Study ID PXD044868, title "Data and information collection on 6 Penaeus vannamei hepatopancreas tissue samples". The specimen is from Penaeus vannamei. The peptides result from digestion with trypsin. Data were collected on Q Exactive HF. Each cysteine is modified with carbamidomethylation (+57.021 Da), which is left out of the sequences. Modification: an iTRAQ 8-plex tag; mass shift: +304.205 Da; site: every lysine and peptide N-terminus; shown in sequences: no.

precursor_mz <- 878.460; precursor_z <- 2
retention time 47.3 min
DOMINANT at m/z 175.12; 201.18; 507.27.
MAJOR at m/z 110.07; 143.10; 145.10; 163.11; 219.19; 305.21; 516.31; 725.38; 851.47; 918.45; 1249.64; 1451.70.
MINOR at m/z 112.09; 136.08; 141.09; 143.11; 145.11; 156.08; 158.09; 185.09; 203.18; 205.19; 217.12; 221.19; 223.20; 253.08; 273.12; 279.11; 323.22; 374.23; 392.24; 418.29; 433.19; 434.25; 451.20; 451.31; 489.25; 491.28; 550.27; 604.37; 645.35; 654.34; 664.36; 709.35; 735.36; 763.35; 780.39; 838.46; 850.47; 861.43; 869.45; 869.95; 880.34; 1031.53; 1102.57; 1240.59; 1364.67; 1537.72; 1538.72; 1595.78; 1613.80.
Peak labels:
112.09  Imm-R-NH3
158.09  y1-NH3
175.12  y1
273.12  y2-NH3
392.24  b1
489.25  b2-H2O
507.27  b2
516.31  y4
645.35  y5
654.34  b3
725.38  b4
838.46  b5
861.43  y7
869.45  prec-H2O(2+)
869.95  prec-NH3(2+)
918.45  y8
1031.53  y9
1102.57  y10
1240.59  b9
1249.64  y11
1364.67  y12
Best match: SDFALGSEELLDR
Match confidence: confident
Mods: only the fixed ones
Formula: C69[13C]7H122N19[15N]O27
Calculated monoisotopic mass: 1754.8993 Da
Cleavages seen: 9 of 12
Species: Penaeus vannamei
Order not fixed by the main ion series: S7-E8, L10-D12